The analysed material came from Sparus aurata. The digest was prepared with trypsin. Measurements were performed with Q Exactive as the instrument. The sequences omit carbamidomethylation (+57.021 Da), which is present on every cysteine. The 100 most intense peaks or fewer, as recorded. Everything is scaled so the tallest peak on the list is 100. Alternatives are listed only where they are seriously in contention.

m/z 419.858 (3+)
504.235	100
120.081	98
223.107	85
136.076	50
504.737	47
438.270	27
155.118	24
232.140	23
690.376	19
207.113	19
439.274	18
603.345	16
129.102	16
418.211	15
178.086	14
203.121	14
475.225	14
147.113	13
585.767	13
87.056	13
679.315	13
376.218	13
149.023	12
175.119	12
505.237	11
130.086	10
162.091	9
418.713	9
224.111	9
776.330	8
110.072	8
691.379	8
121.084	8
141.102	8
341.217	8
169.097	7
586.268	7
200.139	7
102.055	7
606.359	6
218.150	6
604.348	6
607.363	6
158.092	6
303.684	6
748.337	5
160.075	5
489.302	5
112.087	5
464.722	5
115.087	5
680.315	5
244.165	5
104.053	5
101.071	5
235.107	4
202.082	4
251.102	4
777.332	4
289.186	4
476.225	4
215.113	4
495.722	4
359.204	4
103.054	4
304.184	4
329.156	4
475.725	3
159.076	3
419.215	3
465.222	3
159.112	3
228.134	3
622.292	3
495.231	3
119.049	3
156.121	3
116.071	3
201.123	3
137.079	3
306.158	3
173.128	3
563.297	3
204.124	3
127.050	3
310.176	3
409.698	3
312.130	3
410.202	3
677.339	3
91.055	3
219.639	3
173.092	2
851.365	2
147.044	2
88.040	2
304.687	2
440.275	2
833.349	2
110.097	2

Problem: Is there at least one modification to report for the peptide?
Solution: No, none.

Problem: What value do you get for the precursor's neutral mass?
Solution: Applying (m/z − 1.00728) × 3 yields 1256.552 Da.

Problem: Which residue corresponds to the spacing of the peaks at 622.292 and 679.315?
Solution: Spacing 57.023 -> glycine (G), residue mass 57.021.

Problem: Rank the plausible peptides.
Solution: SYGDRGFGGEGR
Certainty: firm, 99%

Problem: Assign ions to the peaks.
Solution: [(175.119, "y(1) +R"), (232.140, "y(2) +G"), (475.225, "y(5) +GGE"), (622.292, "y(6) +F"), (679.315, "y(7) +G"), (504.235, "y(10)^2+ +GDR"), (585.767, "y(11)^2+ +Y"), (251.102, "b(2) +SY"), (158.092, "y(1)-17"), (215.113, "y(2)-17"), (409.698, "y(8)-17^2+"), (495.231, "y(10)-18^2+"), (495.722, "y(10)-17^2+"), (223.107, "a(2)"), (329.156, "internal GDR"), (476.225, "internal DRGF"), (88.040, "imm. D"), (102.055, "imm. E"), (112.087, "imm. R-17"), (120.081, "imm. F"), (136.076, "imm. Y"), (121.084, "imm. F isotope"), (137.079, "imm. Y isotope"), (224.111, "a(2) isotope"), (410.202, "y(8)-17^2+ isotope"), (504.737, "y(10)^2+ isotope"), (505.237, "y(10)^2+ 2nd isotope"), (586.268, "y(11)^2+ isotope"), (680.315, "y(7) isotope")]

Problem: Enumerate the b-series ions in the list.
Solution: b2.